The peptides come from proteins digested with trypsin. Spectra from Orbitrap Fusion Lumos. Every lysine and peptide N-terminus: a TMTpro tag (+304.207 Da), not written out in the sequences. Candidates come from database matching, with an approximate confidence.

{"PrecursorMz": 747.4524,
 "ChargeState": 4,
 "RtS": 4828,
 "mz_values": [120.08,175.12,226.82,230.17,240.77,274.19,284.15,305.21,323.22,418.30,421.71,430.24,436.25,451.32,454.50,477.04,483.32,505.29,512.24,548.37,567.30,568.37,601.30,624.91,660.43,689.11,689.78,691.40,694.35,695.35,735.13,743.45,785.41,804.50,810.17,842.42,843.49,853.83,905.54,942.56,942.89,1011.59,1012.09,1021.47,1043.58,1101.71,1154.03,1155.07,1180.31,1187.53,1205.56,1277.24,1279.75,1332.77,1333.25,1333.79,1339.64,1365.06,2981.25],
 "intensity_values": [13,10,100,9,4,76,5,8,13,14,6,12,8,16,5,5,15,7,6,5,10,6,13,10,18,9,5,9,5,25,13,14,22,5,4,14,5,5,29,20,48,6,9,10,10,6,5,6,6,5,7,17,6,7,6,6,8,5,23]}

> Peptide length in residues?
The peptide is 19 residues long.

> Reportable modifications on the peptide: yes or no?
The answer is no.

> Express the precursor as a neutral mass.
Mass (neutral) 2985.780 Da, computed as (m/z − 1.00728) × 4.

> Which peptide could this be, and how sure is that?
- LKDGLLAIAEKHPEIGDVR - secure, 99%

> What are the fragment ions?
175.12 = y1+; 274.19 = y2+; 305.21 = intact tag; 418.30 = b1+; 483.32 = b3++; 512.24 = internal PEIGD; 568.37 = b5++; 624.91 = b6++; 660.43 = b7++; 689.11 = b11+++; 785.41 = y7+; 810.17 = b14+++; 1011.59 = y16++; 1012.09 = y16++ M+1; 1101.71 = b12++
Apparently also in the isolation window: MMQFMTM[+15.9949]DGTFGNPASR [z=3] - 430.24 = y4+; 567.30 = b2+; 601.30 = y6+; 695.35 = b3+; 842.42 = b4+; 1021.47 = y10+